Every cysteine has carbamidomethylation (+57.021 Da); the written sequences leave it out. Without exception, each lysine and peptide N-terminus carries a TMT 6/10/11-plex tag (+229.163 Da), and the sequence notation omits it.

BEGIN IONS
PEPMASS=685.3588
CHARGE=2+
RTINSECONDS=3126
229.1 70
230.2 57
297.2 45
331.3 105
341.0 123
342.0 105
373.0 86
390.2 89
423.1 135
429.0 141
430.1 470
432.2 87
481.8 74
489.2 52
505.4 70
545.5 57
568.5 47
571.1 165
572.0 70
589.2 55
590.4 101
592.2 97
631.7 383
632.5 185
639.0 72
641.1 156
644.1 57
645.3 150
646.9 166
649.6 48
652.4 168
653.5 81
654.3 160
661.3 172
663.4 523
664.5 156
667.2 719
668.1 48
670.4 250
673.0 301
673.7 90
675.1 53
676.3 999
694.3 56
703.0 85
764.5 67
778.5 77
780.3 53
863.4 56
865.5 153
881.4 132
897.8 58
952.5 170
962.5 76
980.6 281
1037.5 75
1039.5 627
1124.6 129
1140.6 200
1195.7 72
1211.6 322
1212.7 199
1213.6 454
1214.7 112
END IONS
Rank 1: TSSSSTTVGSAR
Confidence: 99%
Alternatives: n/a
PTMs: only the fixed ones; Elemental formula: C51[13C]4H97N16[15N]O23; Backbone bonds with an ion: 10 of 11; Observed mass: 1368.703 Da
Explained peaks:
- 676.3: precursor-H2O++
- 1039.5: y11
- 980.6: b8
- 661.3: b5-H2O
- 952.5: y10
- 865.5: y9
- 881.4: b7
- 1124.6: b10
- 331.3: b1
- 590.4: y6
- 592.2: b4
- 390.2: y4 or a2
- 778.5: y8
- 962.5: b8-H2O
- 1037.5: b9
- 1195.7: b11
- 229.1: y2-NH3
- 505.4: b3
- 863.4: b7-H2O
- 780.3: b6
- 489.2: y5

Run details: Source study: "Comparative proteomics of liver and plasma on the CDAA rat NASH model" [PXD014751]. Sampled organism(s): Rattus norvegicus. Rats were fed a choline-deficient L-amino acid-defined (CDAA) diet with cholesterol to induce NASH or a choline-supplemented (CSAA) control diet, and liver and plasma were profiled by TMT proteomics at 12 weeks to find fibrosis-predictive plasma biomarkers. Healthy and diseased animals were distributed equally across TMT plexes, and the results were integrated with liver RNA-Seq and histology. Recorded for this sample: strain: Han Wistar (RjHan:WI); time: 12 weeks on diet; diet: CDAA and CSAA animals mixed in one TMT plex. Proteolysis: trypsin. Precursors were fragmented using CID; instrument: Orbitrap Fusion Lumos. MS2 resolution: low (0.5 m/z tolerance).